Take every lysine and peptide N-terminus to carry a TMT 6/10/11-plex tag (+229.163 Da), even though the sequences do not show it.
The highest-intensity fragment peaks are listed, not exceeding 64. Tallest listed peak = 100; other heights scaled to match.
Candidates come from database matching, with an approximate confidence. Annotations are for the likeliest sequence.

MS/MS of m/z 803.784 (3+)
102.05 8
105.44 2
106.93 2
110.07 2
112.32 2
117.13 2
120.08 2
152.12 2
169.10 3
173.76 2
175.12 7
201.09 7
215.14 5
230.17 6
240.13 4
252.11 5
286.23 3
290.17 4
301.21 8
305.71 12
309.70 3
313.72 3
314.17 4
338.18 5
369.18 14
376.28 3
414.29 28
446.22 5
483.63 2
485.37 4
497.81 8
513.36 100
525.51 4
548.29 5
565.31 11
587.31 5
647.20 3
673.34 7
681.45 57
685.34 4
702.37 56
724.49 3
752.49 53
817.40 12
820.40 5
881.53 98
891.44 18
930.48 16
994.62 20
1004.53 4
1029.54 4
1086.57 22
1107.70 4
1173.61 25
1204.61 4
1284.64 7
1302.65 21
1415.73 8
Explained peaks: y1 175.12; y2 338.18; y4 565.31; y5 702.37; y6 817.40; y7 930.48; y8 1029.54; y9 1086.57; y10 1173.61; y10^2+ 587.31; y11 1302.65; y12 1415.73; b1 301.21; b2 414.29; b3 513.36; b5 681.45; b6 752.49; b7 881.53; b8 994.62; b9 1107.70; y4-NH3 548.29; y5-NH3 685.34; y11-H2O 1284.64; a3 485.37; a6 724.49; PA internal 169.10; AE internal 201.09; PAA internal 240.13; HN internal 252.11; AEL internal 314.17; PAAE internal 369.18; E immonium 102.05; H immonium 110.07; cleaved tag 230.17
Rank 1: ALVPAAELLESGVIDHNLYR (0.99)
PTMs: only the fixed ones
Chemical formula: C106[13C]4H178N27[15N]O32
Calculated mass: 2408.3266 Da
Backbone bonds with an ion: 17 of 19
Taxon: Canis lupus
Observed mass: 2408.330 Da
Residues the ladder does not order: P4-A5, N17-L18

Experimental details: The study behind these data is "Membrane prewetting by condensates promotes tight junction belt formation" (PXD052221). Sample origin: Canis lupus familiaris. Recorded for this sample: strain: MDCK-II. Enzymatic digestion was performed using trypsin. The instrument in this experiment was Orbitrap Fusion Lumos.